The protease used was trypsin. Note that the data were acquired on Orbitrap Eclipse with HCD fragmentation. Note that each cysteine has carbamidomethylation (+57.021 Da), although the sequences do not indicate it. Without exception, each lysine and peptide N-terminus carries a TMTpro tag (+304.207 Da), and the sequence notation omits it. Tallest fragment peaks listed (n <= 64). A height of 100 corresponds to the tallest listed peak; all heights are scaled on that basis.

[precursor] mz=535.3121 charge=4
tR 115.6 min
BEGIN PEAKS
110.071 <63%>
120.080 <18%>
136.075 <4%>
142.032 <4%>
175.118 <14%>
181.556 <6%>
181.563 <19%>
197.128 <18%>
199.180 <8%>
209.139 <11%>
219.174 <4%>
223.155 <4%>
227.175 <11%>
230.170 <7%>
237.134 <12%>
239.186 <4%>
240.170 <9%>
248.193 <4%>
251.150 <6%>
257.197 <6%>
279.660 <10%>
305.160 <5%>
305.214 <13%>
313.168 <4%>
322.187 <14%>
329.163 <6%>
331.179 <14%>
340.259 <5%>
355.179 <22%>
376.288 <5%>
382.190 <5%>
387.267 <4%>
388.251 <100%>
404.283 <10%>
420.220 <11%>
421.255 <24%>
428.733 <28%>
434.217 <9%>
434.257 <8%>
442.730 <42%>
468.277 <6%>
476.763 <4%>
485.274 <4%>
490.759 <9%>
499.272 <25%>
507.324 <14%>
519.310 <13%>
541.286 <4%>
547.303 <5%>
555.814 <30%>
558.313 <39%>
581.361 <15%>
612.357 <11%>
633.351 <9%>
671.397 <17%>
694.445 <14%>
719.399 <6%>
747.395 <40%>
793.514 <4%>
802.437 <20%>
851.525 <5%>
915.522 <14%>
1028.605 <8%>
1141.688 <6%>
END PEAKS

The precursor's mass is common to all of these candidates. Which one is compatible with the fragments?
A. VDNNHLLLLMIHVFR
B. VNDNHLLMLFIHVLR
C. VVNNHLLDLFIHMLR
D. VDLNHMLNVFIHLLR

Choose A, VDNNHLLLLMIHVFR. Ion types: b and y; matched: 18 for A, 10 for B, 2 for C and 3 for D.

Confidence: confident
Peak labels: {"Imm-H": 110.07, "Imm-F": 120.08, "y1": 175.12, "int(LL-CO)": 199.18, "int(HV-CO)": 209.14, "int(HL-CO)": 223.16, "int(LL)": 227.18, "int(HV)": 237.13, "int(HL)": 251.15, "y4(2+)": 279.66, "y2-NH3": 305.16, "intact tag": 305.21, "y2": 322.19, "int(LLL)": 340.26, "a1": 376.29, "int(MIH)": 382.19, "b1": 404.28, "y3": 421.26, "b5-NH3(2+)": 434.22, "b5(2+)": 442.73, "b6-NH3(2+)": 490.76, "b6(2+)": 499.27, "b2": 519.31, "y4-NH3": 541.29, "b7-NH3(2+)": 547.30, "b7(2+)": 555.81, "y4": 558.31, "b8(2+)": 612.36, "b3": 633.35, "y5": 671.40, "a4": 719.40, "b4": 747.40, "y6": 802.44, "y7": 915.52, "y8": 1028.61, "y9": 1141.69}